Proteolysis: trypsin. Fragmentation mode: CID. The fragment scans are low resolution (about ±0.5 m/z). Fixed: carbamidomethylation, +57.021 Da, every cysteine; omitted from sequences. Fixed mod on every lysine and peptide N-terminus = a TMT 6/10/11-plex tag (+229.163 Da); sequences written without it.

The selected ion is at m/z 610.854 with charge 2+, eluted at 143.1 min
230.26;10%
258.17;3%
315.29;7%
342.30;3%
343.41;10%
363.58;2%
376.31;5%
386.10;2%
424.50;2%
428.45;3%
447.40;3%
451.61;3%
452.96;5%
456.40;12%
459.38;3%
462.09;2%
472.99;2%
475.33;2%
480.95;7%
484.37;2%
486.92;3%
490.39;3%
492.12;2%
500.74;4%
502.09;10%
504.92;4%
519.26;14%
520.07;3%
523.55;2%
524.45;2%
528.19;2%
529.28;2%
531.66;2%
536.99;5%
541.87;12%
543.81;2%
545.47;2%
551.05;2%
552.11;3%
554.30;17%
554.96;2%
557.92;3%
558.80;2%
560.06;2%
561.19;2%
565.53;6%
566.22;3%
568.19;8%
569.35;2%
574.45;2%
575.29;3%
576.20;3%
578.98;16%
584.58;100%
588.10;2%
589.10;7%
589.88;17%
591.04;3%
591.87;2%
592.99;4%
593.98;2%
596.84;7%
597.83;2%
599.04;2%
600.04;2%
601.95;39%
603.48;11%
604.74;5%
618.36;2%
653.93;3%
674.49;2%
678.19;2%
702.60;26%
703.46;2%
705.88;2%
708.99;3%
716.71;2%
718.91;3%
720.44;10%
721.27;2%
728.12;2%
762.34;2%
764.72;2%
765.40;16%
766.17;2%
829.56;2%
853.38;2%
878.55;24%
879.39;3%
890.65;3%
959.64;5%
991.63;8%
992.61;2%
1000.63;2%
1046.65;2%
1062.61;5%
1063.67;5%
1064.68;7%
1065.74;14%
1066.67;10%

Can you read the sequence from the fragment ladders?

Since the precursor at m/z 610.854 has charge 2+, its neutral mass is 1219.693 Da.

The y series goes from the C-terminus, and its starting value is water plus a proton (19.018):
y(n) 519.26: +500.24 = a gap of unknown composition
y(n) 618.36: +99.10 = V
y(n) 765.40: +147.04 = F
y(n) 878.55: +113.15 = L/I
Gap between the last y ion and the whole peptide (MH+): 342.15 = L/I with the terminal +229.16

Reading the b ions from the N-terminus, with a proton (1.007) as the start:
b1 343.41: +342.40 = L/I with the terminal +229.16
b2 456.40: +112.99 = L/I
b3 603.48: +147.08 = F
b4 702.60: +99.12 = V
b6 959.64: +257.04 = possibly A + W, or C(+57.02) + P, or E + Q, or R + T
b7 1046.65: +87.01 = S
Mass difference, last b ion to MH+ minus H2O: 156.04 = R

Sequence with mass gaps: LLFV[257.04 Da]SR. L is written for L/I.

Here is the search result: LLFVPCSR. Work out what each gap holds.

257.04: PC(cam), 257.083 by calculation
Total: 1219.695 Da calculated, 1219.693 Da from the precursor.

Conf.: 99%
Ions assigned: 315.29 -> a1, 343.41 -> b1, 428.45 -> a2, 456.40 -> b2, 519.26 -> y4, 520.07 -> y4 M+1, 601.95 -> prec-18(2+), 603.48 -> b3, 618.36 -> y5, 702.60 -> b4, 703.46 -> b4 M+1, 765.40 -> y6, 878.55 -> y7, 879.39 -> y7 M+1, 959.64 -> b6, 1046.65 -> b7